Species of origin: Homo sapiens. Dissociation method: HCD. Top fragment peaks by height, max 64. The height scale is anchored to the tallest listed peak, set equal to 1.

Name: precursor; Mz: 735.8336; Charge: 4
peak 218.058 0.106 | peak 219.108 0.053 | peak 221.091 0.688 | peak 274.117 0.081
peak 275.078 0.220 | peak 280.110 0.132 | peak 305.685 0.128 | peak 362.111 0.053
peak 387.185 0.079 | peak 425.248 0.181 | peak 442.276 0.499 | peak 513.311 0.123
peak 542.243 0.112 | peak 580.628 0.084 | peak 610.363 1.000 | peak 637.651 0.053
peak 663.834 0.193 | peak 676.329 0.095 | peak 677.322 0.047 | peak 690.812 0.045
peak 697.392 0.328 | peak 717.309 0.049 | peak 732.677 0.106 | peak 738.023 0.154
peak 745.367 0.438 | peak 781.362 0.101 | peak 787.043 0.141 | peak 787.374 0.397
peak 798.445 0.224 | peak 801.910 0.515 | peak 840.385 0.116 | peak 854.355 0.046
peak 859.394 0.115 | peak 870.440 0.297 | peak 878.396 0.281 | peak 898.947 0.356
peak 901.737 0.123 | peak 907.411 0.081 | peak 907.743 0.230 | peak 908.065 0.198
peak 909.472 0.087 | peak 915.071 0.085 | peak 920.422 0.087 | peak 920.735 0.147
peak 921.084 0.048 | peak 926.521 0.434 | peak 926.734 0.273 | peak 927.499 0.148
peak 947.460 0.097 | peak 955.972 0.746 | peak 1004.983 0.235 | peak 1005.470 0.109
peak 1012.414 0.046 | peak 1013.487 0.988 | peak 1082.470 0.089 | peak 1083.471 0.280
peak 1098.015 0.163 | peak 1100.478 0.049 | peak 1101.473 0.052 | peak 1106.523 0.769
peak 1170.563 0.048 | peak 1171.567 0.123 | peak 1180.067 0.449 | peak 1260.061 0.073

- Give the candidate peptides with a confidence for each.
  YGSGGC(cam)FWDNGHLYREDQTSPAPGLR
Match confidence: very strong

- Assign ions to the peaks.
  internal GC(cam) 218.058
b2 221.091
internal GGC(cam) 275.078
y6++ 305.685
internal SGGC(cam) 362.111
y4-NH3 425.248
y4 442.276
y5 513.311
y15+++ 580.628
y6 610.363
y17+++ 637.651
y12++ 663.834
y7 697.392
y19+++ 738.023
y13++ 745.367
y20+++ 787.043
y8 798.445
y14++ 801.910
y21+++ 840.385
y22+++ 859.394
y15++ 870.440
y23+++ 878.396
y16++ 898.947
y24+++ 907.411
y24+++ 13C 907.743
y9-NH3 909.472
y17-NH3++ 947.460
y17++ 955.972
y18-NH3++ 1004.983
y18++ 1013.487
y19-NH3++ 1098.015
y19++ 1106.523
y11 1170.563
y20++ 1180.067
y21++ 1260.061

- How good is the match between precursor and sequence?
  We calculate m/z 735.8334, so the error is +0.3 ppm.